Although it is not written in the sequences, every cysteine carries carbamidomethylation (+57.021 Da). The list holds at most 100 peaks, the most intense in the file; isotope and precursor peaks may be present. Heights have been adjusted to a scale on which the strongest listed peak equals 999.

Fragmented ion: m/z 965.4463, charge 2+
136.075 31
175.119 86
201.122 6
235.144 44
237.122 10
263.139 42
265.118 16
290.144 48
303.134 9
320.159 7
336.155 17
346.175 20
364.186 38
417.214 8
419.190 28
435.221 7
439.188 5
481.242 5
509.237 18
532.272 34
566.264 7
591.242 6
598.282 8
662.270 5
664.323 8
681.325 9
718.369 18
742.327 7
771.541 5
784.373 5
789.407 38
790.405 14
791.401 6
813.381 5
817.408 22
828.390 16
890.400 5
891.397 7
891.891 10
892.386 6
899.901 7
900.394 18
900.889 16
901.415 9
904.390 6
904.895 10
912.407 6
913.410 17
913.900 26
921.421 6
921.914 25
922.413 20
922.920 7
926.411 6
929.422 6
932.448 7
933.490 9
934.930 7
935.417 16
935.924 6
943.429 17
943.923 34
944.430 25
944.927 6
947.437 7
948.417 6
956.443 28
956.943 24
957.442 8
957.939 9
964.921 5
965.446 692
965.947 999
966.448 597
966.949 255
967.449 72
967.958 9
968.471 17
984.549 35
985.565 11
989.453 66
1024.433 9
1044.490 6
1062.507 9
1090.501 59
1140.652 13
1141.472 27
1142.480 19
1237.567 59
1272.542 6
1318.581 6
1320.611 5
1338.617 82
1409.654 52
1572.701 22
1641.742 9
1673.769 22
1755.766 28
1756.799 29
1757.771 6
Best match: YVTYATFTGDASVLEDR, carrying a sodium ion in place of a proton (+21.982 Da) at an undetermined site
Match confidence: good
Competing matches: none close
Interpreted peaks: y1 175.119, y2 290.144, y3 419.190, y4 532.272, y6 718.369, y7 789.407, y8 926.411, b2 263.139, b3 364.186, b5 598.282, b8 947.437, b10 1141.472, b16 1755.766, b3-H2O 346.175, b4-H2O 509.237, b6-H2O 681.325, b7-H2O 828.390, b8-H2O 929.422, a2 235.144, prec-H2O²⁺ 956.443, prec²⁺ 965.446, internal ATF 320.159, internal TYA 336.155, internal VTYA 435.221, imm(Y) 136.075, y7 iso1 790.405, y7 iso2 791.401, prec-H2O²⁺ iso1 956.943, prec-H2O²⁺ iso2 957.442, prec-H2O²⁺ iso3 957.939, prec²⁺ iso1 965.947, prec²⁺ iso2 966.448, prec²⁺ iso3 966.949, b10 iso1 1142.480

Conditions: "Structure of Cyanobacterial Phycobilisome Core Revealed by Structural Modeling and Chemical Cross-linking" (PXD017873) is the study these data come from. Organism(s): Synechocystis sp. PCC 6803 substr. GT-S. Experimental condition: treatment: BS3 chemical cross-linking. The proteins were cleaved with trypsin. Source instrument: Q Exactive HF.